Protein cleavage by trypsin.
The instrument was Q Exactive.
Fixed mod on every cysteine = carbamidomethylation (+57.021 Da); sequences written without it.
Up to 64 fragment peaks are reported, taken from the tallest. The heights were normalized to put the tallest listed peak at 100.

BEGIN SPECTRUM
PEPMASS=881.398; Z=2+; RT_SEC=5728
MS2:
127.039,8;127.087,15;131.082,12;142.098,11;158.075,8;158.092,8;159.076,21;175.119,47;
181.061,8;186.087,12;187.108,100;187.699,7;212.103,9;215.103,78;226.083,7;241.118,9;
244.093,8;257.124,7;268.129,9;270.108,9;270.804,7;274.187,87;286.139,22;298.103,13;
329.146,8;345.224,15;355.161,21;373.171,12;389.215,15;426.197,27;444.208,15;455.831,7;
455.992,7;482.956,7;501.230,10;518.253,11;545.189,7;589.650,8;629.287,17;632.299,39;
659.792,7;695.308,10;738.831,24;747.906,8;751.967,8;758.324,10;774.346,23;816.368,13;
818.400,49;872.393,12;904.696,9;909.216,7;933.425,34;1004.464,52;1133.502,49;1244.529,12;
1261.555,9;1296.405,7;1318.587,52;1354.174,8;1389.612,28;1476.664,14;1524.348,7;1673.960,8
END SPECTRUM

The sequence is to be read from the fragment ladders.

The precursor is at m/z 881.398, its charge is 2+, and its neutral mass is 1760.781 Da.

Series: y; read from: C-terminus; start: water plus a proton (19.018):
y1 175.119: +156.101 = R
y2 274.187: +99.068 = V
y3 389.215: +115.028 = D
y4 518.253: +129.038 = E
y5 632.299: +114.046 = N
y7 818.400: +186.101 = maybe S + V; order not shown
y8 933.425: +115.025 = D
y9 1004.464: +71.039 = A
y10 1133.502: +129.038 = E
y11 1261.555: +128.053 = Q
y12 1318.587: +57.032 = G
y13 1389.612: +71.025 = A
y14 1476.664: +87.052 = S
Difference between MH+ and the last y ion: 285.12 = maybe E + R; order not shown

b ladder from the N-terminus, baseline proton = 1.007:
b2 215.103: +214.096 = maybe D + V; order not shown
b3 286.139: +71.036 = A
b4 373.171: +87.032 = S
b5 444.208: +71.037 = A
b6 501.230: +57.022 = G
b7 629.287: +128.057 = Q
b8 758.324: +129.037 = E
b? 1244.529: +486.205 = residues left unassigned

From these steps alone: [214.096]ASAGQEAD[186.101]NEDVR.

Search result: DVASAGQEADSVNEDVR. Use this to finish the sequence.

The gap of 214.096 is DV, calculated 214.095.
The gap of 186.101 is SV, calculated 186.100.
Its calculated mass is 1760.781 Da, and the precursor gives 1760.781.

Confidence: 0.99
Peak annotations: {"internal-AS-28": 131.08, "y_1-17": 158.09, "internal-AS": 159.08, "y_1": 175.12, "internal-GQ": 186.09, "a_2": 187.11, "b_2": 215.10, "internal-NE-18": 226.08, "internal-NE": 244.09, "internal-AGQ": 257.12, "b_3-18": 268.13, "y_2": 274.19, "b_3": 286.14, "internal-QEA": 329.15, "b_4-18": 355.16, "b_4": 373.17, "y_3": 389.22, "b_5-18": 426.20, "b_5": 444.21, "b_6": 501.23, "y_4": 518.25, "b_7": 629.29, "y_5": 632.30, "y_12^2": 659.79, "y_13^2": 695.31, "y_14^2": 738.83, "b_8": 758.32, "y_15^2": 774.35, "y_7": 818.40, "p-18^2": 872.39, "y_8": 933.43, "y_9": 1004.46, "y_10": 1133.50, "b_13": 1244.53, "y_11": 1261.56, "y_12": 1318.59, "y_13": 1389.61, "y_14": 1476.66}